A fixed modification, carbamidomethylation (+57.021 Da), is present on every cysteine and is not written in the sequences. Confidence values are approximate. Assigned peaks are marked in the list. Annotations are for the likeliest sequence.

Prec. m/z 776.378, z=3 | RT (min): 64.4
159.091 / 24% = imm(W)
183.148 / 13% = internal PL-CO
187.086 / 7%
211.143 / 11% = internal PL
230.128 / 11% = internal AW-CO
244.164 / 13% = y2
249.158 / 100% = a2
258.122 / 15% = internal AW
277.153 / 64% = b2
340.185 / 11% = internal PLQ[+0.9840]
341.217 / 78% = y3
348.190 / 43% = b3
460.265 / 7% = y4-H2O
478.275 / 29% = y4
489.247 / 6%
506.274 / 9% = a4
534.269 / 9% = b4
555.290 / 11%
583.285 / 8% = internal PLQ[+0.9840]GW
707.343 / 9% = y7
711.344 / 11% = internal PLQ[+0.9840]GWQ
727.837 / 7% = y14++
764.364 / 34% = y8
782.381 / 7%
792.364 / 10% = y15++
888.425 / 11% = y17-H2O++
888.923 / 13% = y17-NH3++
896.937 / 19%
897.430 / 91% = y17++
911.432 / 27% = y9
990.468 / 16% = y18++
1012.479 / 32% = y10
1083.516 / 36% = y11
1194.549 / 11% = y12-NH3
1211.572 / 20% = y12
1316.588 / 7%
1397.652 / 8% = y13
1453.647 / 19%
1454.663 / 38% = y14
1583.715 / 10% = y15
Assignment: YIAWPLQ[+0.9840]GWQATFGGGDHPPK - 0.98
Chemical formula: C111H151N27O29
Share of listed intensity explained: 92%
Backbone bonds with an ion: 15 of 20
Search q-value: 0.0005
Source protein: Glutathione S-transferase class-mu 26 kDa isozyme (P08515)
Taxon: Schistosoma japonicum
Measured neutral mass: 2326.112 Da
Order not shown by the fragments: Y1-I2, P5-L6, G15-D17, P20-K21

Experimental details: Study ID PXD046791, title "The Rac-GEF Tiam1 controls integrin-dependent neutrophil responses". Sampled organism(s): Mus musculus. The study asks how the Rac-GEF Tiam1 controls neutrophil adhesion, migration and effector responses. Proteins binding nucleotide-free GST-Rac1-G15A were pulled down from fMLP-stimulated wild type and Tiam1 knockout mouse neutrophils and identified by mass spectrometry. The sample: material: neutrophils; treatment: fMLP; bait GST-Rac1-G15A; extract: GST-Rac1-G15A pull-down, high-pH reversed-phase fractions. Digestion was done with trypsin. Spectra were recorded on Orbitrap Fusion Lumos using HCD fragmentation.